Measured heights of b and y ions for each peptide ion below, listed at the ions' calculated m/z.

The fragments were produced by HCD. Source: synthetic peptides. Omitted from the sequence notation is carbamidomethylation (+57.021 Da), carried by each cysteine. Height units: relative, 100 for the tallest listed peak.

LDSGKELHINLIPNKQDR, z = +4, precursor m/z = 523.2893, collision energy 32
```
	175.119  32 (y1)
	209.606  1 (y3(2+))
	229.118  31 (b2)
	273.653  6 (y4(2+))
	290.146  6 (y2)
	316.150  2 (b3)
	330.675  1 (y5(2+))
	369.865  1 (b10(3+))
	379.201  52 (y6(2+))
	418.204  32 (y3)
	435.743  6 (y7(2+))
	440.730  22 (b8(2+))
	449.921  4 (y11(3+))
	487.616  6 (y12(3+))
	492.285  2 (y8(2+))
	497.272  17 (b9(2+))
	501.267  2 (b5)
	530.630  2 (y13(3+))
	546.299  20 (y4)
	549.307  11 (y9(2+))
	554.293  56 (b10(2+))
	573.328  2 (y14(3+))
	592.336  9 (y15(3+))
	605.849  11 (y10(2+))
	610.835  35 (b11(2+))
	621.346  38 (y16(3+))
	630.309  6 (b6)
	639.346  2 (b17(3+))
	659.689  33 (y17(3+))
	660.342  35 (y5)
	667.377  7 (b12(2+))
	674.378  7 (y11(2+))
	730.920  4 (y12(2+))
	743.393  2 (b7)
	757.395  100 (y6)
	795.442  4 (y13(2+))
	870.479  5 (y7)
	880.452  6 (b8)
	983.563  2 (y8)
	993.536  2 (b9)
	1097.606  4 (y9)
	1107.579  2 (b10)
	1220.663  2 (b11)
```

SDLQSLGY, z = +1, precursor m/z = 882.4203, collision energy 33
```
	182.081  11 (y1)
	203.066  35 (b2)
	239.103  45 (y2)
	316.150  100 (b3)
	352.187  9 (y3)
	439.219  8 (y4)
	444.209  33 (b4)
	531.241  56 (b5)
	567.277  7 (y5)
	644.325  8 (b6)
	701.346  5 (b7)
```

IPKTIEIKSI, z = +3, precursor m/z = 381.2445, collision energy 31
```
	132.102  25 (y1)
	219.134  86 (y2)
	347.229  86 (y3)
	440.287  23 (b4)
	460.313  43 (y4)
	466.295  37 (y8(2+))
	505.816  38 (b9(2+))
	514.821  100 (y9(2+))
	589.356  26 (y5)
	682.413  62 (b6)
	702.440  21 (y6)
	803.487  72 (y7)
	931.582  17 (y8)
```